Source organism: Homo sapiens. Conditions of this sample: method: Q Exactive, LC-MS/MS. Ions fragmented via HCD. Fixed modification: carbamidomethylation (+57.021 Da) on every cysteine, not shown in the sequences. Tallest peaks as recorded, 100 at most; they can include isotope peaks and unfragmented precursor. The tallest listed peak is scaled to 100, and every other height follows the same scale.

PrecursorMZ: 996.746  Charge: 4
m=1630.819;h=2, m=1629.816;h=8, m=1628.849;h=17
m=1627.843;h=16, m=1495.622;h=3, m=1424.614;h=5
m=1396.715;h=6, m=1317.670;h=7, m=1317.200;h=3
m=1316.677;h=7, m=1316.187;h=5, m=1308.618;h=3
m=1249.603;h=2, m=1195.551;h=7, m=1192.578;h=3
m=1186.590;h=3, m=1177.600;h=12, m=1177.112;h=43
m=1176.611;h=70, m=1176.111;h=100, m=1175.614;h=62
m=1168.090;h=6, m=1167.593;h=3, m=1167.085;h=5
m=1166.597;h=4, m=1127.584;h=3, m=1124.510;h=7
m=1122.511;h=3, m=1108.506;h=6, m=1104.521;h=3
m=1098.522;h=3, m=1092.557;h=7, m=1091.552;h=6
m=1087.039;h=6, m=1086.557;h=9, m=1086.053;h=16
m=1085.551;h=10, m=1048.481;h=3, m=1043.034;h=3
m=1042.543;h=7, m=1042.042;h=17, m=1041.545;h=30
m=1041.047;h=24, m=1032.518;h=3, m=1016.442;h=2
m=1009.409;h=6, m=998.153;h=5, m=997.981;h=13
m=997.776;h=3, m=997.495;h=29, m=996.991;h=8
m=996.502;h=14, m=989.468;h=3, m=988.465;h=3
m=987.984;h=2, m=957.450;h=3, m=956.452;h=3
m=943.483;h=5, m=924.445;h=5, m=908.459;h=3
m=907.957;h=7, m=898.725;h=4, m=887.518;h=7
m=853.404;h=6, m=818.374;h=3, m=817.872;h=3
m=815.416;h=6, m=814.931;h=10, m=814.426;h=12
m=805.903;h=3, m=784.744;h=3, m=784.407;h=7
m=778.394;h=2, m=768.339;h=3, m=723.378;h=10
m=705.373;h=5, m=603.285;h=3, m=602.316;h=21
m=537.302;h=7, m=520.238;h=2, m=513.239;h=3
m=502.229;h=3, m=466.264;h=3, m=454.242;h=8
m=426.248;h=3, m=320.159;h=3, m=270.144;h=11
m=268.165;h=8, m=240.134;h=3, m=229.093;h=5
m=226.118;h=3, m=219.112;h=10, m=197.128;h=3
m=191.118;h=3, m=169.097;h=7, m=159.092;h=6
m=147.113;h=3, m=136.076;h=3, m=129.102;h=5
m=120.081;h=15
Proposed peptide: FATEATSDWLNANNVPATPVAWPSQEGQNPSLSSIRK (90%)
Modifications: none; Formula: C175H267N49O58; Intensity explained: 60%; Protein match: Carbamoyl-phosphate synthase [ammonia], mitochondrial (CPS1, P31327); Taxon: Homo sapiens; Residues the ladder does not order: F1-A2, E4-A5, T6-W9, N11-V15, P16-A17, P19-W22, P23-N29, P30-R36
Labelled peaks: 1176.111 y22++ M+1 | 1176.611 y22++ M+2 | 1175.614 y22++ | 1177.112 y22++ M+3 | 1041.545 y19++ M+1 | 1041.047 y19++ | 1628.849 y15+ M+1 | 1042.042 y19++ M+2 | 1627.843 y15+ | 120.081 immonium F | 814.426 y15++ | 270.144 internal PAT | 814.931 y15++ M+1 | 219.112 b2+ | 454.242 internal PVAW | 268.165 internal VPA | 1629.816 y30-H2O++ | 537.302 internal PATPVA | 1042.543 y19++ M+3 | 887.518 y8+ | 159.092 immonium W | 1009.409 b9+ | 1091.552 y20++ | 129.102 y1-H2O+ | 1166.597 y22-H2O++ | 191.118 a2+ | 502.229 b5-H2O+ | 805.903 y15-NH3++ | 603.285 b6-H2O+ | 1104.521 b10-H2O+ | 147.113 y1+ | 1032.518 y19-NH3++ | 320.159 b3+ | 466.264 internal PATPV | 1122.511 b10+ | 520.238 b5+